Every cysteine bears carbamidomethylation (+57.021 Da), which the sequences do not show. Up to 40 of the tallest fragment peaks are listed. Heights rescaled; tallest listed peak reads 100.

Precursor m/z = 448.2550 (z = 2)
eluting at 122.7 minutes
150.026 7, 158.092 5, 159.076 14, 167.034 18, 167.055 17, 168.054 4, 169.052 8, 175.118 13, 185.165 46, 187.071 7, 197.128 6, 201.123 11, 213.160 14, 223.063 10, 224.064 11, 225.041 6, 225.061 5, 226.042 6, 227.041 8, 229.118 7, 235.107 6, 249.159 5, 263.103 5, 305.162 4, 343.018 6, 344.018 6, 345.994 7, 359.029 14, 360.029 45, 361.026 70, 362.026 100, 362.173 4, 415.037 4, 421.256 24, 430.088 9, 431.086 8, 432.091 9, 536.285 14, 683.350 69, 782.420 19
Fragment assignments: y1 = 175.12; y3 = 421.26; y4 = 536.29; y5 = 683.35; y6 = 782.42; b2 = 213.16; y1-NH3 = 158.09; y2-NH3 = 305.16; a2 = 185.17; VFD internal = 362.17
Top candidate: IVFDVFR
Match confidence: confident, 99%
Not ruled out: n/a
Elemental formula: C44H66N10O10 | Theoretical neutral mass: 894.4963 Da | Precursor mass error: -1.0 ppm | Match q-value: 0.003 | Protein's organism: Aquifex aeolicus | Termini: one end was not made by the enzyme | Order not shown by the fragments: V5-F6

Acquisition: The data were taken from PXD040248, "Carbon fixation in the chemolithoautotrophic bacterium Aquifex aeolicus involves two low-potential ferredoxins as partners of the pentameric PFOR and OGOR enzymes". The specimen is from Aquifex aeolicus. Experimental condition: strain: VF5; material: cells; medium: SME mineral medium with thiosulfate under H2/CO2; time: late exponential phase; extract: total protein extract (5% SDS), S-Trap digestion. Proteins were subjected to digestion with trypsin. Spectra were acquired by HCD fragmentation; the instrument was Q Exactive.